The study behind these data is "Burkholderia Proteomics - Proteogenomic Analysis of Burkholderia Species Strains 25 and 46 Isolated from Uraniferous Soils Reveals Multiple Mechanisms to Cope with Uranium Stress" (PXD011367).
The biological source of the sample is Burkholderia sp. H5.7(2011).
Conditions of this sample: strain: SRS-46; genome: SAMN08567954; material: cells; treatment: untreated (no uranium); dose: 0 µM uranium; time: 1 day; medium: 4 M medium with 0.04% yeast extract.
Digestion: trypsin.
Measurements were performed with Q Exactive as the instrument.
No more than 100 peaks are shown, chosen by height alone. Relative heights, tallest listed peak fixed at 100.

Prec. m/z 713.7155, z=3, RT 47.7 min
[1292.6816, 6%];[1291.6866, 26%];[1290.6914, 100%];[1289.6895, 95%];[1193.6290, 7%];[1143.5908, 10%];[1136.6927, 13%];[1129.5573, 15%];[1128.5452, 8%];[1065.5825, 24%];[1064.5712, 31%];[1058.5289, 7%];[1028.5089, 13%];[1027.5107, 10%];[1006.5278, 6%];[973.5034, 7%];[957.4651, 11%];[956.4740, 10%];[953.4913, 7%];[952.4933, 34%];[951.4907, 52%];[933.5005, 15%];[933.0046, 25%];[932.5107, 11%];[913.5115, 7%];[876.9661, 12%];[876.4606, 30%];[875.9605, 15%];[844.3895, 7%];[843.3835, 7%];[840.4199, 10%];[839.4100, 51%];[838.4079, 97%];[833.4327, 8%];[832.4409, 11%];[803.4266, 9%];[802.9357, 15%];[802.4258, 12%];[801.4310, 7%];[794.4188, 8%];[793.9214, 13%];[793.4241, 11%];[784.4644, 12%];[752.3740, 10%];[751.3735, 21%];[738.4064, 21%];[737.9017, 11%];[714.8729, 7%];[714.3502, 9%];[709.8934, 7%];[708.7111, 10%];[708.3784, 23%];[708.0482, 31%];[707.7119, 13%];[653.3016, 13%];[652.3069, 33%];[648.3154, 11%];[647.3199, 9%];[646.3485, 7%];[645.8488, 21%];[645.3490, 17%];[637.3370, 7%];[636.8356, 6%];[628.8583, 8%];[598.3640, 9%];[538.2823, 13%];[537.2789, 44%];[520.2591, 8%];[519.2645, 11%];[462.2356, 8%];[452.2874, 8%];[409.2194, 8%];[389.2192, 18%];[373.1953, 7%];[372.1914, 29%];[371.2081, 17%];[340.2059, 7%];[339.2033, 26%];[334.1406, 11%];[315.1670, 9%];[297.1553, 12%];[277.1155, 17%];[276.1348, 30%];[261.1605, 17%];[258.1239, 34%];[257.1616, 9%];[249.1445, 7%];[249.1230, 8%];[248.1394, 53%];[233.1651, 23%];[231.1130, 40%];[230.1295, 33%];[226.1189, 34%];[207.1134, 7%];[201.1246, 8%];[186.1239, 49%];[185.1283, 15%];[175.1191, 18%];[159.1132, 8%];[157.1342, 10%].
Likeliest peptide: QFLFEGKPQLLSVDQFSR (prob. 0.50) or QFLFEGKPQLISVDQFSR (prob. 0.50)
Precursor neutral mass: 2138.125 Da
Labelled peaks under the best match: y1 175.12; internal-GK 186.12; internal-LS 201.12; internal-PQ 226.12; internal-FL-CO 233.17; a2 248.14; a2 iso1 249.14; b2-H2O 258.12; internal-FL 261.16; b2 276.13; internal-EGK-H2O 297.16; internal-EGK 315.17; internal-FEG 334.14; internal-PQL 339.20; internal-PQL iso1 340.21; b3-H2O 371.21; b3-NH3 372.19; b3-NH3 iso1 373.20; b3 389.22; y3 409.22; internal-PQLL 452.29; internal-FEGK 462.24; b4-NH3 519.26; y4 537.28; y4 iso1 538.28; y11-NH3++ 636.84; y11-NH3++ iso1 637.34; y11++ 645.35; y11++ iso1 645.85; y11++ iso2 646.35; b5-H2O 647.32; y5 652.31; prec-H2O+++ 707.71; prec-H2O+++ iso1 708.05; prec-H2O+++ iso2 708.38; prec-H2O+++ iso3 708.71; y13++ 737.90; y6 751.37; y6 iso1 752.37; b14-NH3++ 793.42; y14-NH3++ 793.92; y14-NH3++ iso1 794.42; y14++ 802.43; b7-H2O 832.44; y7 838.41; y7 iso1 839.41; y7 iso2 840.42; y15++ 875.96; y15++ iso1 876.46; y15++ iso2 876.97; y16++ 932.51; y16++ iso1 933.00; y16++ iso2 933.50; y8 951.49; y8 iso1 952.49; y8 iso2 953.49; b9-NH3 1058.53; y9 1064.57; y9 iso1 1065.58; y11 1289.69; y11 iso1 1290.69; y11 iso2 1291.69; y11 iso3 1292.68